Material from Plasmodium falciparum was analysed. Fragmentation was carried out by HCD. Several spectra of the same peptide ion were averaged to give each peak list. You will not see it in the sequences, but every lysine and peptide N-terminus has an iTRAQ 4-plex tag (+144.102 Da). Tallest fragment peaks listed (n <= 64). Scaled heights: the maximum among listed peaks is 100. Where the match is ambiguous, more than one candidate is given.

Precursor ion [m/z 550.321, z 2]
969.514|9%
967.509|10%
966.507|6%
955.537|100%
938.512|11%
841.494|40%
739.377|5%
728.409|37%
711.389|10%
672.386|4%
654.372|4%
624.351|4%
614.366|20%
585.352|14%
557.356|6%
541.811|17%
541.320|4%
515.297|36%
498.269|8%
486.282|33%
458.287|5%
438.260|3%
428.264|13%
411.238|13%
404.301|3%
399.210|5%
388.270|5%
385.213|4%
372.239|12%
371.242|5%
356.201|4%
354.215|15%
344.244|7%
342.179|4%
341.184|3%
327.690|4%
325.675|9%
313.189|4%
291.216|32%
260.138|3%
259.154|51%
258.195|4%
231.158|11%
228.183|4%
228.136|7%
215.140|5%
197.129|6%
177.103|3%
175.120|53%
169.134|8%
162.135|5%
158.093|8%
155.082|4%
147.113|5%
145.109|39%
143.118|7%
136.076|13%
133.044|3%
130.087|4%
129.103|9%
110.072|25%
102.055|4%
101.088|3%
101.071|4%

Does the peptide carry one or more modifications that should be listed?
No.

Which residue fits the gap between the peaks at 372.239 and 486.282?
Measured gap 114.043 versus residue mass 114.043: a match to asparagine (N).

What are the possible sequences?
NLNVSGPVR (99%)

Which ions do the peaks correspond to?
[(175.120, "y1"), (259.154, "b1"), (841.494, "y8"), (145.109, "intact tag"), (728.409, "y7"), (515.297, "y5"), (486.282, "b3"), (614.366, "y6"), (541.811, "parent-NH3(2+)"), (585.352, "b4"), (428.264, "y4"), (411.238, "y4-NH3"), (372.239, "b2"), (231.158, "a1"), (711.389, "b6-H2O"), (498.269, "y5-NH3"), (158.093, "y1-NH3"), (169.134, "int. PV-CO"), (228.136, "int. LN"), (344.244, "a2"), (557.356, "a4"), (197.129, "int. PV"), (458.287, "a3"), (371.242, "y3"), (541.320, "parent-H2O(2+)"), (672.386, "b5"), (654.372, "b5-H2O"), (155.082, "int. GP"), (341.184, "int. VSGP")]

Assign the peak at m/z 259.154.
m/z 259.154: b1, the first residue (N), charge 1+.

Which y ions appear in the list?
y1, y3, y4, y5, y6, y7 and y8.